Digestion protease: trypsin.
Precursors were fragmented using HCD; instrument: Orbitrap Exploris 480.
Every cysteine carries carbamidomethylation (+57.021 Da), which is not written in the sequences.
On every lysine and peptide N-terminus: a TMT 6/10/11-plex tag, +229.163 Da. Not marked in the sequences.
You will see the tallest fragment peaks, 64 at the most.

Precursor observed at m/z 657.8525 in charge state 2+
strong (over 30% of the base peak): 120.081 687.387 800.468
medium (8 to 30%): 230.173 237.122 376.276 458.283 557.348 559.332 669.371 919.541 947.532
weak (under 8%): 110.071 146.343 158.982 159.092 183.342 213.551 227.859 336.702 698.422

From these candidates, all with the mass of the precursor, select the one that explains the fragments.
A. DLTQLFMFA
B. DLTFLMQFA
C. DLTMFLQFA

Answer: A, DLTQLFMFA. Compare the matched b and y ions: 6 for A, 3 for B and 3 for C.

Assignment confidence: very high, 99%
Fragment ions: {"imm F": 120.081, "y2": 237.122, "b2": 458.283, "b3": 559.332, "b4-H2O": 669.371, "b4": 687.387, "b5": 800.468, "a6": 919.541, "b6": 947.532}